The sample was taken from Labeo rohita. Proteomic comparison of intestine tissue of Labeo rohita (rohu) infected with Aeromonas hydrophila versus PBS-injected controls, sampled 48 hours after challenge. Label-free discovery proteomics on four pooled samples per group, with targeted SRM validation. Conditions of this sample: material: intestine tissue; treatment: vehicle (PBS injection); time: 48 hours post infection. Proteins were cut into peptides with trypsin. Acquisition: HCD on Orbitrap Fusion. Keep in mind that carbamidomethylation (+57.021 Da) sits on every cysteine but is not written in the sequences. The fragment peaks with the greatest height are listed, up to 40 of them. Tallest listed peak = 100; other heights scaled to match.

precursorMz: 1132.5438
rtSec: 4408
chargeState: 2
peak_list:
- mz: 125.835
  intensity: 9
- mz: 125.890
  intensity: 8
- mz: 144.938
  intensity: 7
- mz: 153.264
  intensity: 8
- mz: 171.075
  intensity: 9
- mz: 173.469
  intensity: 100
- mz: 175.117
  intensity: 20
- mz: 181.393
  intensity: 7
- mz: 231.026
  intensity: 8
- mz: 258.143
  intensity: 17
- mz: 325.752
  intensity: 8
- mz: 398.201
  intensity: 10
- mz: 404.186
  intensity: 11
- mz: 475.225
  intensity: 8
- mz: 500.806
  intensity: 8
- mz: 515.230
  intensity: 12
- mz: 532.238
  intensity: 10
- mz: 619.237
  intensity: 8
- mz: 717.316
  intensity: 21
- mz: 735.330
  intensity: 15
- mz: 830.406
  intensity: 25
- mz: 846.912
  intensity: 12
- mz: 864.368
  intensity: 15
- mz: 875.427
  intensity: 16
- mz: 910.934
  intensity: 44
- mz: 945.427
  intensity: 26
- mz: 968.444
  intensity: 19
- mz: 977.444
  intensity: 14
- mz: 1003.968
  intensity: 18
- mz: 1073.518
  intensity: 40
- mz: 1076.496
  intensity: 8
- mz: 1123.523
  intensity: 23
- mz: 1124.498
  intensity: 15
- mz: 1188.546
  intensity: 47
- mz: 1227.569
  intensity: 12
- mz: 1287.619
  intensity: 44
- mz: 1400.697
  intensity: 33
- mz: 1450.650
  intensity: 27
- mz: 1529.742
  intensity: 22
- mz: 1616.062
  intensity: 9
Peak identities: y1 175.117 | b3 258.143 | y4 404.186 | y5 475.225 | y6 532.238 | y8 717.316 | b8 735.330 | y9 830.406 | y16^2 846.912 | b9 864.368 | y17^2 875.427 | y18^2 910.934 | y10 945.427 | y19^2 968.444 | b10 977.444 | y20^2 1003.968 | y11 1073.518 | b11 1076.496 | parent-H2O^2 1123.523 | y12 1188.546 | y13 1287.619 | y14 1400.697 | y15 1529.742
Rank 1: SGLADAGYELVDKDLNAGAGGDR - confident
Elemental formula: C94H150N28O37 | Calculated mass: 2263.0717 Da | Explained intensity: 66% | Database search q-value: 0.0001 | Protein: MABP domain-containing protein (ROHU_029279, A0A498M030) | Residues: 68-90 | Species: Labeo rohita | Stretches of unproven order: S1-L3, N16-A17, G20-D22